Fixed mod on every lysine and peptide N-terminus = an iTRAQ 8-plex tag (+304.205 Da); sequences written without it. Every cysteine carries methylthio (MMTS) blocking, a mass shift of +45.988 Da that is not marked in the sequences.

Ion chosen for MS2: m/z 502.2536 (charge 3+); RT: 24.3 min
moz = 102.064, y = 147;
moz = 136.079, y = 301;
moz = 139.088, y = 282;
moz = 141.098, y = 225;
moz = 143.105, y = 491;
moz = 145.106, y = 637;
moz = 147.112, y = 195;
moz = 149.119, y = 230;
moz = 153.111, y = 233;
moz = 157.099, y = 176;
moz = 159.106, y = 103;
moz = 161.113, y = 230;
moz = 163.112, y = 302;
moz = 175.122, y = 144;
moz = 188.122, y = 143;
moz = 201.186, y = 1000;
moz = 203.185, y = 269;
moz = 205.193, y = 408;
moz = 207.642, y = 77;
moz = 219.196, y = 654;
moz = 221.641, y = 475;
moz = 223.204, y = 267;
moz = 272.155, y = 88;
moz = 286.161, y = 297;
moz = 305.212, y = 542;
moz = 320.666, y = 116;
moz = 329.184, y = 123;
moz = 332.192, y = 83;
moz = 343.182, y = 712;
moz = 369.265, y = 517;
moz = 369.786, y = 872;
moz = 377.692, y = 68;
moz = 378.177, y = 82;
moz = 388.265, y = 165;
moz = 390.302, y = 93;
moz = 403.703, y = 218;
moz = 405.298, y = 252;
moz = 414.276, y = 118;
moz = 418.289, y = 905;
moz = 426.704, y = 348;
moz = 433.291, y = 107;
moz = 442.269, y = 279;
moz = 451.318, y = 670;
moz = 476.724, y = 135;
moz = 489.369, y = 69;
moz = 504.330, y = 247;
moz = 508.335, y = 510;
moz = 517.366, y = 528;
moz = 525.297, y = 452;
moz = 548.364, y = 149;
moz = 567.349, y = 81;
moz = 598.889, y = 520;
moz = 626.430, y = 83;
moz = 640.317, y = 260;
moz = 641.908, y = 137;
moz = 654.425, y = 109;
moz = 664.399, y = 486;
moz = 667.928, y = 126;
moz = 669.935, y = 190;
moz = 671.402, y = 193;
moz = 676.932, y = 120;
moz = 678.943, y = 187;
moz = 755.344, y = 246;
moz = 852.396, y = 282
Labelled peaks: 451.32 [y1 +K]; 508.34 [y2 +G]; 671.40 [y3 +Y]; 442.27 [b1 +H]; 221.64 [b1++]; 286.16 [b2++ +E]; 343.18 [b3++ +N]; 414.28 [a1]; 305.21 [intact tag]
Proposed sequence: HENCYGK - 98%
Mods: only the fixed ones
Molecular formula: C50[13C]14H101N17[15N]2O18S2
Monoisotopic mass: 1503.7424 Da
Error: -2.3 ppm
Intensity explained: 20%
Bond coverage: 6 of 6
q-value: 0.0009
Protein match: alpha-L-fucosidase (LLUT_LOCUS23010, A0AAV1XJR9)

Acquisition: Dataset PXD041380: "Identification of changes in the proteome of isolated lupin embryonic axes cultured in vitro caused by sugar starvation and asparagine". The study's record names Lupinus albus and Lupinus mutabilis. The study asks how sugar starvation and asparagine feeding change the proteome of lupin embryonic axes, with a focus on lipid breakdown, peroxisomes and autophagy. Embryonic axes of white lupin and Andean lupin were isolated from imbibed seeds and cultured for 96 h in the dark on Heller medium with or without 60 mM sucrose, each with or without 35 mM asparagine. Proteins were compared by multiplexed iTRAQ labelling in three independent experiments. Sample details: material: embryonic axes; time: 96 h in vitro culture; medium: Heller medium. Cleaved with trypsin. These spectra were measured on Q Exactive.